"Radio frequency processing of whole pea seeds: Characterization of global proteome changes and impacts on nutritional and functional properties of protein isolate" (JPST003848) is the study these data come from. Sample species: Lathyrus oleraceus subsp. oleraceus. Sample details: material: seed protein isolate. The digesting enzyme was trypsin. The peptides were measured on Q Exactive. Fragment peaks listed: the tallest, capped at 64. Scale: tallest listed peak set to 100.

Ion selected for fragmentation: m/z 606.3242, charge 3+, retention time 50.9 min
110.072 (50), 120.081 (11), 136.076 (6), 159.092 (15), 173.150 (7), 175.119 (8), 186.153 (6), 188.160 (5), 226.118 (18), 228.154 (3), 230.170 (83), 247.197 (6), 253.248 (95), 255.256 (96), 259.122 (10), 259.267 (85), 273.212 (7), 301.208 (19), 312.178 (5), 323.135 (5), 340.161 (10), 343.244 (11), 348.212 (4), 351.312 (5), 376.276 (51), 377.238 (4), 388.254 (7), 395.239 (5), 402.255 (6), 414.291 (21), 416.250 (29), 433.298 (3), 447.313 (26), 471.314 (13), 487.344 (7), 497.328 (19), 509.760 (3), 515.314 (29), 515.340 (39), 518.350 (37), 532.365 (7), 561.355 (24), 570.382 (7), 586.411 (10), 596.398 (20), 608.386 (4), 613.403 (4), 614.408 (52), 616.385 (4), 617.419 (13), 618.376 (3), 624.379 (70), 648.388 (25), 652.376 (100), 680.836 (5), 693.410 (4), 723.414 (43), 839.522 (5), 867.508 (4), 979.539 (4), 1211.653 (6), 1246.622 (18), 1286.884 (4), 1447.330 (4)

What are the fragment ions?
376.28 [y1] | 561.36 [y3] | 648.39 [y4] | 416.25 [b1] | 515.31 [b2] | 652.38 [b3] | 723.41 [b4] | 388.25 [a1] | 624.38 [a3] | 110.07 [immonium H] | 159.09 [immonium W] | 230.17 [intact tag]

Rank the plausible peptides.
[TMT6plex]-WVHAMEWSGQK[TMT6plex]
Conf.: very strong, 99%